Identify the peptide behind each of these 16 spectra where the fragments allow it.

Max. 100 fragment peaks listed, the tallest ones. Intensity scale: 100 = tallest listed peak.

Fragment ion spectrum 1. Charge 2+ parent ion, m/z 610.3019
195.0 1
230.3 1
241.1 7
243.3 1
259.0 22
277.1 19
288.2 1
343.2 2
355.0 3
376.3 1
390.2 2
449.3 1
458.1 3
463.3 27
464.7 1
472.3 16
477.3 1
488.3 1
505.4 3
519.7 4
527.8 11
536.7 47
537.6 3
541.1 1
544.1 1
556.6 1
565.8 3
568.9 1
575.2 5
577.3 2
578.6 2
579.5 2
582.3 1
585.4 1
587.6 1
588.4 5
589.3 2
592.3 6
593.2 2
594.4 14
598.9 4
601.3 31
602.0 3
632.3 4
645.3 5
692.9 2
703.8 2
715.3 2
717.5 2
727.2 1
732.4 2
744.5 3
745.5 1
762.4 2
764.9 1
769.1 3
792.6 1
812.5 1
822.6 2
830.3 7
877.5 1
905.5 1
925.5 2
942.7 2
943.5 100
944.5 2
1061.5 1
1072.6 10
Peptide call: (+229.16)-GGSGSGPTIEE (firm, 99%)
Error: -3.2 ppm
Backbone bonds with an ion: 5 of 10
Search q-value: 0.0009
Neutral mass: 1218.589 Da
Peptide ends: one end was not made by the enzyme
Peak assignments: 277.1 y2; 588.4 y5; 645.3 y6; 575.2 b5; 632.3 b6; 830.3 b8; 943.5 b9; 1072.6 b10; 259.0 y2-H2O; 601.3 parent-H2O 2+; 589.3 y5 isotope; 944.5 b9 isotope

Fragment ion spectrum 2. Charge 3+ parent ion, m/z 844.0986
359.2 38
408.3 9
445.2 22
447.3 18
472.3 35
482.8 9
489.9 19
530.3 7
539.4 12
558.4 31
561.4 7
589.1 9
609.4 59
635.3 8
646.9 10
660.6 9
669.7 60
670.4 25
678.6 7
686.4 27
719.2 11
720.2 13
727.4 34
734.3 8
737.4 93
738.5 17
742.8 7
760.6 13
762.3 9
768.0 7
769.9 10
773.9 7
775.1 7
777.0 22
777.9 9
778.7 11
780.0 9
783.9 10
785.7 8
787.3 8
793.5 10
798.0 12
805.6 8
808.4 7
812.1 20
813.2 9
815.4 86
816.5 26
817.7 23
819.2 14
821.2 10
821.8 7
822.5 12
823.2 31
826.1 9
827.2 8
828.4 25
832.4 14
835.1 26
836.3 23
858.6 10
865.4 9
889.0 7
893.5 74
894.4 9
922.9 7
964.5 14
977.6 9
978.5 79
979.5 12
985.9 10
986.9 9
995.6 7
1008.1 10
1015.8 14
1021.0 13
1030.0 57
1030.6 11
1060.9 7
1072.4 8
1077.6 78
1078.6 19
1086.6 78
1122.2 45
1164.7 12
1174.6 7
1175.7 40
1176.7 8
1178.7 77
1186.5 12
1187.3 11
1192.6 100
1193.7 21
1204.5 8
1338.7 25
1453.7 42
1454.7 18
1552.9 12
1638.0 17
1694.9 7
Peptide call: unknown
Neutral mass: 2529.274 Da

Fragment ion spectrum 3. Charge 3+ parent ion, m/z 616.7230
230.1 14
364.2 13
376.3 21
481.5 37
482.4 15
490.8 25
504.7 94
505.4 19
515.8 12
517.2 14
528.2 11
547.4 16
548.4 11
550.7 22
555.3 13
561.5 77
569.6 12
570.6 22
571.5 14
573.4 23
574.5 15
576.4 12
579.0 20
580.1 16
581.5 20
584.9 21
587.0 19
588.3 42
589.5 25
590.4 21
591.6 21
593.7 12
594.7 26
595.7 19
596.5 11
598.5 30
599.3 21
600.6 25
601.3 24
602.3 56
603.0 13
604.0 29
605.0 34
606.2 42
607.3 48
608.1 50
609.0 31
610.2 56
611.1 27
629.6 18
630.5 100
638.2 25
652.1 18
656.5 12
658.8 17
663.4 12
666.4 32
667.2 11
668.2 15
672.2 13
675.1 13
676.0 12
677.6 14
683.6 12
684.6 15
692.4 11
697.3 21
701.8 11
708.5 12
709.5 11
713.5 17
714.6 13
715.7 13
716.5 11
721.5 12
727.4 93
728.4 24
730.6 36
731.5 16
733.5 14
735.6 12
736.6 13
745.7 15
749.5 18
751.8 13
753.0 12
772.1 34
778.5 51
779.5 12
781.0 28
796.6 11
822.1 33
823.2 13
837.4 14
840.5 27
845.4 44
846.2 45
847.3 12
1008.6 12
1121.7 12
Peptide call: (+229.16)-LRPLGIELPLQTLR (firm, 99%)
Error: -4.7 ppm
Backbone bonds with an ion: 8 of 13
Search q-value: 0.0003
Neutral mass: 1847.147 Da
Peptide ends: one end was not made by the enzyme
Peak assignments: 517.2 y4; 630.5 y5; 727.4 y6; 840.5 y7; 570.6 y10 2+; 1008.6 b7; 504.7 b7 2+; 1121.7 b8; 561.5 b8 2+; 610.2 b9 2+; 666.4 b10 2+; 730.6 b11 2+; 781.0 b12 2+; 837.4 b13 2+; 728.4 y6 isotope

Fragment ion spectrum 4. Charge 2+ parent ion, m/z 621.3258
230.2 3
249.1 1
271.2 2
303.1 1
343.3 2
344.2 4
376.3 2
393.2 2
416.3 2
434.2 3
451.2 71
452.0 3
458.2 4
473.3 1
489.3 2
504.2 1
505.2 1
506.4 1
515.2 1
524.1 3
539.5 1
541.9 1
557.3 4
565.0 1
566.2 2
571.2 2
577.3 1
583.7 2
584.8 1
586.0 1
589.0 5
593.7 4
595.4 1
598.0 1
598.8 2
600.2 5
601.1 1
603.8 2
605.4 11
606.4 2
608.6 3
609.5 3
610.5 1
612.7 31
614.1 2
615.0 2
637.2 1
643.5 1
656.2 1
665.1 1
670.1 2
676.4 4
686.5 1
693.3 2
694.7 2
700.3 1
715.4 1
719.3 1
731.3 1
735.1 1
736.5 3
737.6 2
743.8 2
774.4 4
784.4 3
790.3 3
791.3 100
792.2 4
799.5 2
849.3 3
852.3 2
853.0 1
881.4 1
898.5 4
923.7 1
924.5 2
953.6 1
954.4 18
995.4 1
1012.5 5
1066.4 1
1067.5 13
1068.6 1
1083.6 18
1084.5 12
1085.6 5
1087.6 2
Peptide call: (+229.16)-NNFADYLR (firm, 99%)
Error: -2.6 ppm
Backbone bonds with an ion: 7 of 7
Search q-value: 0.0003
Neutral mass: 1240.637 Da
Peptide ends: one end was not made by the enzyme
Peak assignments: 451.2 y3; 566.2 y4; 784.4 y6; 898.5 y7; 344.2 b1; 458.2 b2; 605.4 b3; 676.4 b4; 791.3 b5; 954.4 b6; 1067.5 b7; 434.2 y3-NH3; 774.4 b5-NH3; 612.7 parent-H2O 2+; 606.4 b3 isotope; 792.2 b5 isotope; 1068.6 b7 isotope

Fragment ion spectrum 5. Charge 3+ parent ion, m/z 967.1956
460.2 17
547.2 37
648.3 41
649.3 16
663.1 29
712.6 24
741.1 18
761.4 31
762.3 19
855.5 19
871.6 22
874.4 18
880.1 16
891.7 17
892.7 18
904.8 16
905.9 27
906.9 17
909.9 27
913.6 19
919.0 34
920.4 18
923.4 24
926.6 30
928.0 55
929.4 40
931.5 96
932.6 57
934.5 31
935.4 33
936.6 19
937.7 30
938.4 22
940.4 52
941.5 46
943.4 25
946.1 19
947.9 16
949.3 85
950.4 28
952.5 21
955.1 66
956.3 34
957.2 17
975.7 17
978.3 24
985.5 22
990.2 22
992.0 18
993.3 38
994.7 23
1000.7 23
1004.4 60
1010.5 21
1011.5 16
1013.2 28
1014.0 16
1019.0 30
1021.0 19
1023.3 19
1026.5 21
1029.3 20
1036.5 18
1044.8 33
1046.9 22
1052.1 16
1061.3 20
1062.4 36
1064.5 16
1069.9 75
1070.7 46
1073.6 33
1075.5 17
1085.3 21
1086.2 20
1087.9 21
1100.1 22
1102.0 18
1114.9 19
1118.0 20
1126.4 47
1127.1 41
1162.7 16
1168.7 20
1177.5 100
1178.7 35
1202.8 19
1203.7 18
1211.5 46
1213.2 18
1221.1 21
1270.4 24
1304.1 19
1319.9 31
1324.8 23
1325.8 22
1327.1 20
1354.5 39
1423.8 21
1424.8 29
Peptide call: (+229.16)-SAAGYNLTGLFVGSEGTLGIITSATLR at M+1 (firm, 99%)
Backbone bonds with an ion: 11 of 26
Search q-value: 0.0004
Neutral mass: 2898.565 Da (M+1 peak)
Peak assignments: 460.2 y4; 547.2 y5; 648.3 y6; 761.4 y7; 874.4 y8; 931.5 y9; 1221.1 y24 2+; 1064.5 b9; 1177.5 b10; 741.1 b13 2+; 928.0 b17 2+; 1013.2 b19 2+; 1069.9 b20 2+; 1126.4 b21 2+; 919.0 b17-H2O 2+; 1036.5 a9; 649.3 y6 isotope; 762.3 y7 isotope; 932.6 y9 isotope

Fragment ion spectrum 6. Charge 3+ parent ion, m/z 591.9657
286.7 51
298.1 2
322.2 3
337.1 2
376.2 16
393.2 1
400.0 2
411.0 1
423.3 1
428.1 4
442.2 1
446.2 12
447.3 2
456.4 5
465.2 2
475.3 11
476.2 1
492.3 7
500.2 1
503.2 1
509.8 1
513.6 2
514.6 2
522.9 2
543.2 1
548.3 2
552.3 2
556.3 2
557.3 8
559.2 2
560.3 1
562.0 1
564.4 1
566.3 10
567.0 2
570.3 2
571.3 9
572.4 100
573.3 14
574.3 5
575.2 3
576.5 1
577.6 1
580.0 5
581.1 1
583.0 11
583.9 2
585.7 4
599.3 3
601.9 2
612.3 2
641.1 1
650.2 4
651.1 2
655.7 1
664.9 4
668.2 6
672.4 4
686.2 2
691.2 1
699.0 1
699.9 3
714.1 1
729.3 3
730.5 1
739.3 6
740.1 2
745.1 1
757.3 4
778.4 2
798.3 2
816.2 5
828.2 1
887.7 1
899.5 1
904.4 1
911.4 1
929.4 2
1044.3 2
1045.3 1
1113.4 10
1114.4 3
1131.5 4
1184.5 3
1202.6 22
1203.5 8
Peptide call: EGVC(+57.02)PEGSIDSAPVK(+229.16) (firm, 99%)
Error: -3.7 ppm
Backbone bonds with an ion: 10 of 14
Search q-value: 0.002
Neutral mass: 1772.875 Da
Peak assignments: 376.2 y1; 475.3 y2; 572.4 y3; 286.7 y3 2+; 322.2 y4 2+; 664.9 y11 2+; 446.2 b4; 672.4 b6; 729.3 b7; 816.2 b8; 929.4 b9; 465.2 b9 2+; 1044.3 b10; 1131.5 b11; 566.3 b11 2+; 1202.6 b12; 650.2 b13 2+; 699.9 b14 2+; 428.1 b4-H2O; 1113.4 b11-H2O; 557.3 b11-H2O 2+; 1184.5 b12-H2O; 447.3 b4 isotope; 476.2 y2 isotope; 573.3 y3 isotope; 1045.3 b10 isotope; 1114.4 b11-H2O isotope; 1203.5 b12 isotope

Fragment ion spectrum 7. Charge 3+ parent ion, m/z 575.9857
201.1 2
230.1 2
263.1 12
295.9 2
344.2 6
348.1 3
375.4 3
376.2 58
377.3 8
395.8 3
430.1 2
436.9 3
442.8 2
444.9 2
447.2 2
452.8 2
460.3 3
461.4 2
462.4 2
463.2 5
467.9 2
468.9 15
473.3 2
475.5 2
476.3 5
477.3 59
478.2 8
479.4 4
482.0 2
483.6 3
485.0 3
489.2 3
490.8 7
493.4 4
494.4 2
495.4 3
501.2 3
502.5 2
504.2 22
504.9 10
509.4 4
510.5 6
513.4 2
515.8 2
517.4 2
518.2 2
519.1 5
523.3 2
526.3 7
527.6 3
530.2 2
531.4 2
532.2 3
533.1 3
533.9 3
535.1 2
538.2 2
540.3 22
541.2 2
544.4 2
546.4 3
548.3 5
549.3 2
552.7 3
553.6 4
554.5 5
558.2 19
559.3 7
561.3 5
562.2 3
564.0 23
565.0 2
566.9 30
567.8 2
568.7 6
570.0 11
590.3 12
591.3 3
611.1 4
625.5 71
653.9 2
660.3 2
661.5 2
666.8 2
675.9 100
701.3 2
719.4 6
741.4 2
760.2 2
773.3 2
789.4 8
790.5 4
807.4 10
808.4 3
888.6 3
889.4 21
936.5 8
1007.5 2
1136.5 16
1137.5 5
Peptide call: (+229.16)-FPN(+0.98)AEFAEITK(+229.16) (good, 95%)
Error: -2.2 ppm
Backbone bonds with an ion: 6 of 10
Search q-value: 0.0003
Neutral mass: 1724.935 Da
Peak assignments: 376.2 y1; 477.3 y2; 590.3 y3; 719.4 y4; 789.4 b5; 936.5 b6; 468.9 b6 2+; 1007.5 b7; 504.2 b7 2+; 1136.5 b8; 625.5 b9 2+; 478.2 y2 isotope; 591.3 y3 isotope; 1137.5 b8 isotope

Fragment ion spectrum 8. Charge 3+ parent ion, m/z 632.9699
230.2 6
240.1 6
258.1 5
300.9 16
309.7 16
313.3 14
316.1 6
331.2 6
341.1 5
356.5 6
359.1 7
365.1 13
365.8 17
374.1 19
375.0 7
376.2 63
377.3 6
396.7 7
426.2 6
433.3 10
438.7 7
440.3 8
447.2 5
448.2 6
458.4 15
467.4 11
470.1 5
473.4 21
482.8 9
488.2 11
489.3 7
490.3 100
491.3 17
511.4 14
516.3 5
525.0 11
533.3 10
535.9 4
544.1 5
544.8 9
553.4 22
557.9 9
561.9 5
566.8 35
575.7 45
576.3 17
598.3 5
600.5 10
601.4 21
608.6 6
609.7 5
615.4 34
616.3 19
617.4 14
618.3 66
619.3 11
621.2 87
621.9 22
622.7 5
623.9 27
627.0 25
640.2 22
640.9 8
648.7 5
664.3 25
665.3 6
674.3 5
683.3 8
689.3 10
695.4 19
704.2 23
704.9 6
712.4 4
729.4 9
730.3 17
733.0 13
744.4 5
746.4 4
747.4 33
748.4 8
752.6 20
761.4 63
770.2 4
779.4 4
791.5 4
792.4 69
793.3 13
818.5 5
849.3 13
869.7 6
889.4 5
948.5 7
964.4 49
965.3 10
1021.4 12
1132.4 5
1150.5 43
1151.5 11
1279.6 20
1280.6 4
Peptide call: (+229.16)-TSDMQGDGEEQNK(+229.16) (firm, 99%)
Error: -3.1 ppm
Backbone bonds with an ion: 11 of 12
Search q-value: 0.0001
Neutral mass: 1895.888 Da
Peptide ends: one end was not made by the enzyme
Peak assignments: 376.2 y1; 490.3 y2; 618.3 y3; 309.7 y3 2+; 747.4 y4; 467.4 y6 2+; 525.0 y7 2+; 553.4 y8 2+; 331.2 b1; 533.3 b3; 664.3 b4; 792.4 b5; 849.3 b6; 964.4 b7; 482.8 b7 2+; 1021.4 b8; 511.4 b8 2+; 1150.5 b9; 575.7 b9 2+; 1279.6 b10; 640.2 b10 2+; 704.2 b11 2+; 761.4 b12 2+; 729.4 y4-H2O; 458.4 y6-H2O 2+; 566.8 b9-H2O 2+; 695.4 b11-H2O 2+; 627.0 parent-H2O 3+; 377.3 y1 isotope; 491.3 y2 isotope; 619.3 y3 isotope; 665.3 b4 isotope; 748.4 y4 isotope; 793.3 b5 isotope; 965.3 b7 isotope; 1151.5 b9 isotope; 1280.6 b10 isotope

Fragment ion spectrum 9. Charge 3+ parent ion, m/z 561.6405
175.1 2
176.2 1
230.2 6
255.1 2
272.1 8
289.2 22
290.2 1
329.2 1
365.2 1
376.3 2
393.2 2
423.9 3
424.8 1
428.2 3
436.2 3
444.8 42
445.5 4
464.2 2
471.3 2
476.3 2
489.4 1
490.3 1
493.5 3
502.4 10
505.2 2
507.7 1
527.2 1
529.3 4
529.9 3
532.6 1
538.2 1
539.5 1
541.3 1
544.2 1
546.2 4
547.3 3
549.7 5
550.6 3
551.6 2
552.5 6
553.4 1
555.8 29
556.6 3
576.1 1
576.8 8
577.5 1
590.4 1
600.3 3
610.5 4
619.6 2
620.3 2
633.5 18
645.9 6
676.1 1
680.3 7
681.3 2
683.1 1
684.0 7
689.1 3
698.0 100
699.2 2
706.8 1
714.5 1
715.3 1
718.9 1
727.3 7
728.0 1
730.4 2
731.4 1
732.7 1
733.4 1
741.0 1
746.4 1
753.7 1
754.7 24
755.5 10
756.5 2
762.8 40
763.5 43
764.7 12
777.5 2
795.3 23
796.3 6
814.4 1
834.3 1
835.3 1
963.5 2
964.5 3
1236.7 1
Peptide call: (+229.16)-YASEDK(+229.16)LENR (firm, 99%)
Error: -2.6 ppm
Backbone bonds with an ion: 8 of 9
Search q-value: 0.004
Neutral mass: 1681.900 Da
Peptide ends: one end was not made by the enzyme
Peak assignments: 175.1 y1; 289.2 y2; 444.8 y5 2+; 502.4 y6 2+; 610.5 y8 2+; 645.9 y9 2+; 393.2 b1; 464.2 b2; 680.3 b4; 795.3 b5; 576.8 b6 2+; 633.5 b7 2+; 698.0 b8 2+; 754.7 b9 2+; 272.1 y2-NH3; 555.8 parent-H2O 3+; 681.3 b4 isotope; 796.3 b5 isotope

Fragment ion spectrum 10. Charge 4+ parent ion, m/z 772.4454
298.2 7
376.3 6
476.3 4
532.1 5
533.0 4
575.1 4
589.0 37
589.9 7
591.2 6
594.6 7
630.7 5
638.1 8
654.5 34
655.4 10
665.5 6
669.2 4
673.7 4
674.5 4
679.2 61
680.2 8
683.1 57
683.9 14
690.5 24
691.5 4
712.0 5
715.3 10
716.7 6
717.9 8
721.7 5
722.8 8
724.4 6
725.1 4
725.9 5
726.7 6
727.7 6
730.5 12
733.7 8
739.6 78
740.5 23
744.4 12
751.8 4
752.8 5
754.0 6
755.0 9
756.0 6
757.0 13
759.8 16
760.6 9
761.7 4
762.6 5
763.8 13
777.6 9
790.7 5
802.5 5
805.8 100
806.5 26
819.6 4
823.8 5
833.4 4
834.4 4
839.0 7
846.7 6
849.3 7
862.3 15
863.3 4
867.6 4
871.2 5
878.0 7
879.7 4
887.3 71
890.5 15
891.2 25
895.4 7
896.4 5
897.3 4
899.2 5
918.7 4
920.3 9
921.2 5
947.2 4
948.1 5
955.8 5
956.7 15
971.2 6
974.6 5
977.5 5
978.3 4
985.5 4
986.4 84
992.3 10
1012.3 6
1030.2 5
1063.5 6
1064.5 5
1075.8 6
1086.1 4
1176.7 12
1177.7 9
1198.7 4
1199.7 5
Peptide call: (+229.16)-FVSGC(+57.02)DPAIMGIGPVPAITGALK(+229.16)K(+229.16) (firm, 98%)
Error: -3.7 ppm
Backbone bonds with an ion: 13 of 23
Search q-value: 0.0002
Neutral mass: 3085.752 Da
Peptide ends: one end was not made by the enzyme
Peak assignments: 376.3 y1; 846.7 y3; 974.6 y5; 1075.8 y6; 679.2 y9 2+; 805.8 y12 2+; 862.3 y13 2+; 890.5 y14 2+; 638.1 y15 3+; 476.3 b2; 895.4 b6; 992.3 b7; 1063.5 b8; 1176.7 b9; 589.0 b9 2+; 654.5 b10 2+; 683.1 b11 2+; 739.6 b12 2+; 730.5 b12-H2O 2+

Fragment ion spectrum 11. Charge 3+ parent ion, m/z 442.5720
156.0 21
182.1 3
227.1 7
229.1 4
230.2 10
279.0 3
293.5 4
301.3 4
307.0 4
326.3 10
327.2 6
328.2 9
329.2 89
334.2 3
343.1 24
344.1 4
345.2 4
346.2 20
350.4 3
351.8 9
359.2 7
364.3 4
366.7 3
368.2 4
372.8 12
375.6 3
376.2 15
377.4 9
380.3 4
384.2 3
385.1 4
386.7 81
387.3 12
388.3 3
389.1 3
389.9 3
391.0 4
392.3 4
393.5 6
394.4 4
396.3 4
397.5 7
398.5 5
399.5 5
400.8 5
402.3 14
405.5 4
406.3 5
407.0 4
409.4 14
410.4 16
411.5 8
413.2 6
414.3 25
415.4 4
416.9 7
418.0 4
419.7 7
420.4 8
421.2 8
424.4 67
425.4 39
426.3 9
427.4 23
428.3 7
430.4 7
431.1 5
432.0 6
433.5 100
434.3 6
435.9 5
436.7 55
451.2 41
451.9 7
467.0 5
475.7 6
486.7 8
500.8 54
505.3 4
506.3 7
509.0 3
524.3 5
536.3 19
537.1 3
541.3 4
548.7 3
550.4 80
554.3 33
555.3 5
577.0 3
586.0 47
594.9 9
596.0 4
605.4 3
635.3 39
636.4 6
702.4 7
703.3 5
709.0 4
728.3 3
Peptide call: (+229.16)-LYEHEVVAH (firm, 99%)
Error: -2.8 ppm
Backbone bonds with an ion: 8 of 8
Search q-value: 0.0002
Neutral mass: 1324.694 Da
Peptide ends: one end was not made by the enzyme
Peak assignments: 156.0 y1; 227.1 y2; 326.3 y3; 554.3 y5; 346.2 y6 2+; 343.1 b1; 506.3 b2; 635.3 b3; 386.7 b4 2+; 451.2 b5 2+; 500.8 b6 2+; 550.4 b7 2+; 586.0 b8 2+; 536.3 y5-H2O; 436.7 parent-H2O 3+; 537.1 y5-H2O isotope; 555.3 y5 isotope; 636.4 b3 isotope

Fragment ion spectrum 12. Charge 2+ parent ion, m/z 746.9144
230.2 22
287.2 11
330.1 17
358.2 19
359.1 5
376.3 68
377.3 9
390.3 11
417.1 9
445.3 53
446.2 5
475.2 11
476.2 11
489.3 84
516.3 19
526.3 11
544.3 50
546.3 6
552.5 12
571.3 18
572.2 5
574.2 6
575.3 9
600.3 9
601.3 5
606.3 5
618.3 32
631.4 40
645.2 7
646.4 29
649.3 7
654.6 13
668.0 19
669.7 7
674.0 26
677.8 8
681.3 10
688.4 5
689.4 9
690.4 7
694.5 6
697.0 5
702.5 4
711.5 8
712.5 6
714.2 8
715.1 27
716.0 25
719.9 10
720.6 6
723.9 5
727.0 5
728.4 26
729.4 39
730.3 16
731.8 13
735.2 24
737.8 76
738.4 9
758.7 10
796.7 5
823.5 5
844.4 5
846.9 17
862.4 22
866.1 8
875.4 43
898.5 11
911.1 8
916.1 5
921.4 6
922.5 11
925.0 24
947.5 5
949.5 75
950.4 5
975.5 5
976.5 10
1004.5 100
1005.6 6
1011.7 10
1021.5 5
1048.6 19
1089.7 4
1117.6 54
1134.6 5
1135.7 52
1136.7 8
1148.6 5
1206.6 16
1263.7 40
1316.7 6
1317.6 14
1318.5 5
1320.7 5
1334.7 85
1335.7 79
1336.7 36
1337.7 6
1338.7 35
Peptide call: (+229.16)-GASVSDEELK(+229.16) (firm, 99%)
Error: -2.9 ppm
Backbone bonds with an ion: 8 of 9
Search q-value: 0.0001
Neutral mass: 1491.814 Da
Peptide ends: one end was not made by the enzyme
Peak assignments: 376.3 y1; 489.3 y2; 618.3 y3; 862.4 y5; 949.5 y6; 475.2 y6 2+; 1048.6 y7; 1135.7 y8; 1206.6 y9; 287.2 b1; 358.2 b2; 445.3 b3; 544.3 b4; 631.4 b5; 875.4 b7; 1004.5 b8; 1117.6 b9; 526.3 b4-H2O; 728.4 b6-H2O; 330.1 a2; 516.3 a4; 976.5 a8; 737.8 parent-H2O 2+; 359.1 b2 isotope; 377.3 y1 isotope; 446.2 b3 isotope; 950.4 y6 isotope; 1005.6 b8 isotope; 1136.7 y8 isotope

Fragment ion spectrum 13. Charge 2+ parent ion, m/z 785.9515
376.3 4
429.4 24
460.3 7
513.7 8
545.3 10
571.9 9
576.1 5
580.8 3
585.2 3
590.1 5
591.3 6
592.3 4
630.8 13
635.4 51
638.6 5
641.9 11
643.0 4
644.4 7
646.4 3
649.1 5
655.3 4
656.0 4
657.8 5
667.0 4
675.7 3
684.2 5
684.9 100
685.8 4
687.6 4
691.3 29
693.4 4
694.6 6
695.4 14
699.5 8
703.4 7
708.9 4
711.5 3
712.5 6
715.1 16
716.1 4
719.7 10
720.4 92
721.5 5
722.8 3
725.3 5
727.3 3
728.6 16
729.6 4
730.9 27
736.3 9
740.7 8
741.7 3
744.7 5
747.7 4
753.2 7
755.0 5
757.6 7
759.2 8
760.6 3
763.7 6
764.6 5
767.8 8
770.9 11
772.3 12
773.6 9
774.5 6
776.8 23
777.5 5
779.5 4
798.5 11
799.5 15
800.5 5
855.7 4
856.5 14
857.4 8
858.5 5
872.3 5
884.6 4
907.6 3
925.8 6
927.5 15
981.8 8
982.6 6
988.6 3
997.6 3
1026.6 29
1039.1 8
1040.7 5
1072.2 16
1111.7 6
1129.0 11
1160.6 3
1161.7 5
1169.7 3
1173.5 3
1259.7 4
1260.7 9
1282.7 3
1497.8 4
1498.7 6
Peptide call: (+229.16)-AQSQLVAVGDAVAL (fair, 70%)
Neutral mass: 1569.888 Da
Peak assignments: 545.3 y6; 429.4 b2; 757.6 b5; 856.5 b6; 1026.6 b8; 927.5 y10 or b7; 776.8 parent-H2O 2+; 857.4 b6 isotope

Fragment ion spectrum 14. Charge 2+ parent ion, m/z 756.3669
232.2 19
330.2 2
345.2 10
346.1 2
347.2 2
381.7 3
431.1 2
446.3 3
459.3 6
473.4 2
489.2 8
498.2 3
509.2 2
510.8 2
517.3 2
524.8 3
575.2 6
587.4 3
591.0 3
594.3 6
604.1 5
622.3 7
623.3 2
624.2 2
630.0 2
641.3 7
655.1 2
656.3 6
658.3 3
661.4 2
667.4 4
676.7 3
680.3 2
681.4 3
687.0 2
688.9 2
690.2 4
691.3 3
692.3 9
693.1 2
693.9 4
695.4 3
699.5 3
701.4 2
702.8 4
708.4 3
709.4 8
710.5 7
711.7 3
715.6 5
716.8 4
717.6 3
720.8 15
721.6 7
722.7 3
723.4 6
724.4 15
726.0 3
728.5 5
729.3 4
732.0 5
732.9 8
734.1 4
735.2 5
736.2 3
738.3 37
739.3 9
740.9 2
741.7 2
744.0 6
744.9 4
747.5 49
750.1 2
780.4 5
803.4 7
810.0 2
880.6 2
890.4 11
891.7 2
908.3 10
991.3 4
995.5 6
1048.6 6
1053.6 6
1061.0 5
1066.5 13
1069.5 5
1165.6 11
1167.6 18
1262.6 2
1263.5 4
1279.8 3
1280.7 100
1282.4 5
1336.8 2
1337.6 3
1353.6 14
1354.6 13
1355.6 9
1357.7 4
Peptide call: (+229.16)-DNYSAQSAVDGR (firm, 99%)
Error: -1.5 ppm
Backbone bonds with an ion: 11 of 11
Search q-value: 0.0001
Neutral mass: 1510.719 Da
Peptide ends: one end was not made by the enzyme
Peak assignments: 232.2 y2; 347.2 y3; 446.3 y4; 517.3 y5; 803.4 y8; 890.4 y9; 1053.6 y10; 1167.6 y11; 345.2 b1; 459.3 b2; 622.3 b3; 709.4 b4; 780.4 b5; 908.3 b6; 995.5 b7; 1066.5 b8; 1165.6 b9; 1280.7 b10; 1337.6 b11; 330.2 y3-NH3; 587.4 y6-NH3; 692.3 b4-NH3; 1048.6 b8-H2O; 1262.6 b10-H2O; 1263.5 b10-NH3; 594.3 a3; 681.4 a4; 747.5 parent-H2O 2+; 623.3 b3 isotope; 693.1 b4-NH3 isotope

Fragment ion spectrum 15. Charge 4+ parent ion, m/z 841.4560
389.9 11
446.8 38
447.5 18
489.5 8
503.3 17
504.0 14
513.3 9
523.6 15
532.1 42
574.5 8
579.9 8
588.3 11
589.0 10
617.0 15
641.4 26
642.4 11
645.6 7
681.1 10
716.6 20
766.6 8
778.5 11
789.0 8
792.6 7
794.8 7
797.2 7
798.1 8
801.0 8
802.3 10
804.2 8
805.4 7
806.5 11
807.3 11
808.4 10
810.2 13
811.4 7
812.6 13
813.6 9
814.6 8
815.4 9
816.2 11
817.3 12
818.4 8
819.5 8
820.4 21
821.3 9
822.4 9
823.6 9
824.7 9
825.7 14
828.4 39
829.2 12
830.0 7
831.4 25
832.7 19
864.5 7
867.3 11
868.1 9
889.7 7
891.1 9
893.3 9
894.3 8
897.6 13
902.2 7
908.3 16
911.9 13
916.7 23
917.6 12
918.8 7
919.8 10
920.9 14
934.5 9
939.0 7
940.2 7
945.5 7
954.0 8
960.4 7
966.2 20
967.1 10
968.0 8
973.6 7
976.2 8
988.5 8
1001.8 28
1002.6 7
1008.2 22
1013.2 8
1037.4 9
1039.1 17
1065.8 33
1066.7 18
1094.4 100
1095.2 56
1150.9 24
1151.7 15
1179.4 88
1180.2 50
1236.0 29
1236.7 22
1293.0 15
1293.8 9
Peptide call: (+229.16)-VALQHNLGLGGAAVVTLYRMGFPEAASSFR at M+1 (firm, 99%)
Backbone bonds with an ion: 14 of 29
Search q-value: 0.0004
Neutral mass: 3361.795 Da (M+1 peak)
Peak assignments: 864.5 y8; 916.7 y16 2+; 966.2 y17 2+; 1001.8 y18 2+; 1037.4 y19 2+; 1065.8 y20 2+; 1094.4 y21 2+; 1150.9 y22 2+; 1179.4 y23 2+; 1236.0 y24 2+; 513.3 b3; 641.4 b4; 778.5 b5; 389.9 b5 2+; 446.8 b6 2+; 503.3 b7 2+; 532.1 b8 2+; 588.3 b9 2+; 617.0 b10 2+; 645.6 b11 2+; 681.1 b12 2+; 716.6 b13 2+; 815.4 b15 2+; 988.5 b7-NH3 or y28 3+; 642.4 b4 isotope

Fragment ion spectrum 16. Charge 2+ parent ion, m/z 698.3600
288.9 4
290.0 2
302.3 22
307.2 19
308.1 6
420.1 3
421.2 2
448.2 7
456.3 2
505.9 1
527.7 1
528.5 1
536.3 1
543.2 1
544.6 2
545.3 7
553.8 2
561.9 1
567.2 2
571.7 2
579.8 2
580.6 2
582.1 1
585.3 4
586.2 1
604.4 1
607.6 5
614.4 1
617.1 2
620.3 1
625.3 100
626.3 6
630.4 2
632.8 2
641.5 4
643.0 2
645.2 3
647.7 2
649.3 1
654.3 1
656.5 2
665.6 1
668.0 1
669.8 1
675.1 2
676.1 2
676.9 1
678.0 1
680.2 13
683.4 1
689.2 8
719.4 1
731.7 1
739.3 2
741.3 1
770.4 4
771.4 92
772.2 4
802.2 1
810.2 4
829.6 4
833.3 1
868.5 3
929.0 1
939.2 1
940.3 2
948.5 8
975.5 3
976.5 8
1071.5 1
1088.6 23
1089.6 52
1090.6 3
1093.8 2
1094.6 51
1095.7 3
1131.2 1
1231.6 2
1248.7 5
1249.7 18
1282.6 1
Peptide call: (+229.16)-FAPPEPPEPW (good, 95%)
Error: -1.4 ppm
Backbone bonds with an ion: 5 of 9
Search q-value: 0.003
Neutral mass: 1394.705 Da
Peptide ends: one end was not made by the enzyme
Peak assignments: 302.3 y2; 625.3 y5; 448.2 b2; 545.3 b3; 771.4 b5; 868.5 b6; 1094.6 b8; 689.2 parent-H2O 2+; 626.3 y5 isotope; 772.2 b5 isotope; 1095.7 b8 isotope

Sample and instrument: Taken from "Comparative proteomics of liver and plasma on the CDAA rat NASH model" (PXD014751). Organism: Rattus norvegicus. Proteolysis: trypsin. Which instrument and fragmentation? Orbitrap Fusion Lumos and CID. Fragment masses are of low resolution, good to about 0.5 m/z.